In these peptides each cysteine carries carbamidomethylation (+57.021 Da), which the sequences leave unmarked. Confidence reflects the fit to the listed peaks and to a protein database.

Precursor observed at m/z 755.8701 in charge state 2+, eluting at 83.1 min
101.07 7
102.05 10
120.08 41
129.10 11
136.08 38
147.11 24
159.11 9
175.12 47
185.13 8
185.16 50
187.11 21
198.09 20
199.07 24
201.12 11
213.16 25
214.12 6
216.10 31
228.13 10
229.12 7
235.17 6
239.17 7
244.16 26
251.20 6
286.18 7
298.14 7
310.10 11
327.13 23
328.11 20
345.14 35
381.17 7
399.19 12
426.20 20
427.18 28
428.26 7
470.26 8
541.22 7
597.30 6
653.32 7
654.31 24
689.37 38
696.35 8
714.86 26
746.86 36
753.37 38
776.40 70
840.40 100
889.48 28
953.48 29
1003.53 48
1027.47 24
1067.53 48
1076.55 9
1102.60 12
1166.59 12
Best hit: QSEVNLSGGFGM[Oxidation]IR
Estimated probability: 99%
Not ruled out: none
PTMs: oxidation on M12; Elemental formula: C63H103N19O22S; Precursor error: +0.7 ppm; Share of listed intensity explained: 71%; Bonds covered: 8 of 13; Observed mass: 1509.726 Da; Residues the ladder does not order: Q1-S2, G9-I13
Fragment ions: 101.07: a1, 102.05: imm E, 120.08: imm F, 175.12: y1, 198.09: b2-H2O, 199.07: b2-NH3, 201.12: internal-LS, 214.12: internal-VN, 216.10: b2, 228.13: internal-NL, 229.12: internal-EV, 327.13: b3-H2O, 328.11: b3-NH3, 345.14: b3, 426.20: b4-H2O, 427.18: b4-NH3, 428.26: y4-CH4SO, 541.22: b5-NH3, 653.32: b6-H2O, 654.31: b6-NH3, 689.37: y7-CH4SO, 696.35: y6, 746.86: precursor-H2O^2, 753.37: y7, 776.40: y8-CH4SO, 840.40: y8, 889.48: y9-CH4SO, 953.48: y9, 1003.53: y10-CH4SO, 1067.53: y10, 1102.60: y11-CH4SO, 1166.59: y11

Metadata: For digestion, trypsin was used. Note that the instrument was Q Exactive HF.